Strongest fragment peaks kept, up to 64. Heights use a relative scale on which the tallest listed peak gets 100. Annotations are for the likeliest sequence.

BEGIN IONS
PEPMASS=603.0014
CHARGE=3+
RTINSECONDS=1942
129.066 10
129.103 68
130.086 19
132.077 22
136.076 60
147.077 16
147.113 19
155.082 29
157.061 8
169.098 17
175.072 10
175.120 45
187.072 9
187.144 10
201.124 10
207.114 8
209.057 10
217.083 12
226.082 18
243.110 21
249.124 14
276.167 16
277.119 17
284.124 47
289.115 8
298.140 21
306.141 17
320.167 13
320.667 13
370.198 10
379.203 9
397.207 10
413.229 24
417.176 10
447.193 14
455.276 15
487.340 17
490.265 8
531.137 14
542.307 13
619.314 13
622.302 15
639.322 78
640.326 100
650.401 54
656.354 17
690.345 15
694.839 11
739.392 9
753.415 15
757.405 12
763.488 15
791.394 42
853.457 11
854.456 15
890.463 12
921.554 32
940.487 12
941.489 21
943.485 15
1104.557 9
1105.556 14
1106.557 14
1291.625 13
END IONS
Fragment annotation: 136.076 imm Y, 175.120 y1, 320.167 b6-NH3^2, 370.198 b7-H2O^2, 379.203 b7^2, 455.276 b4, 487.340 y4, 542.307 b5, 639.322 b6-NH3, 650.401 y5, 656.354 b6, 739.392 b7-H2O, 753.415 y14-NH3^2, 757.405 b7, 763.488 y6, 921.554 y8
Assignment: RQAVSNTEGTIYAIKR 99%
Modifications: none
Precursor error: +4.2 ppm
Bond coverage: 9 of 15
Species: Kuenenia stuttgartiensis
Stretches of unproven order: R1-V4, G9-T10, A13-K15

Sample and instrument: Organisms in this study: Candidatus Kuenenia stuttgartensis and Candidatus Brocadia sapporoensis. Sample details: material: enrichment culture biomass. The enzyme used for digestion was trypsin. Peptides were fragmented with HCD and the spectra were recorded on Q Exactive.